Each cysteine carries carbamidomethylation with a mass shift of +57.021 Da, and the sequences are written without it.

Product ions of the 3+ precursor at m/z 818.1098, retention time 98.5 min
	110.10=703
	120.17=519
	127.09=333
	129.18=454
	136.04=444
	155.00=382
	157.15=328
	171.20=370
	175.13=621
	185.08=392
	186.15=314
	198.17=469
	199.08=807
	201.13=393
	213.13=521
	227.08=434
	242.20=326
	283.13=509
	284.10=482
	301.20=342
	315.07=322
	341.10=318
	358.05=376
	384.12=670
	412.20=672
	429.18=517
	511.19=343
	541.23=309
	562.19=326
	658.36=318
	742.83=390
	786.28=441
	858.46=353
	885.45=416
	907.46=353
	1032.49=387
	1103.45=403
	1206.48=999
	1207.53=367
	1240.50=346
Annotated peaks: y1 +R (175.13) | y5 (658.36) | y6 +Q (786.28) | y7 +V (885.45) | y8 +F (1032.49) | y9 +A (1103.45) | y10 +H (1240.50) | y14²⁺ (858.46) | y19³⁺ (742.83) | b2 +LL (227.08) | b10-H2O²⁺ (541.23) | a2 (199.08) | immonium H (110.10) | immonium F (120.17)
Candidate: LLPGQEVFSQLHAFVQQNQLR, 0.90
Modified residues: none
Molecular formula: C111H174N32O31
Bonds covered: 9 of 20
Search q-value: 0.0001
Residues whose order the peaks leave open: P3-V7, F8-L11, Q17-L20

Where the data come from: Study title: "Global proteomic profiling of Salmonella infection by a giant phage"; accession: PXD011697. The origin of the sample is Salmonella phage SPN3US. Recorded for this sample: material: cells; medium: M9CA medium with glucose. Proteins were proteolysed with trypsin. The instrument in this experiment was Orbitrap Fusion Lumos. Fragment masses are of low resolution, good to about 0.5 m/z.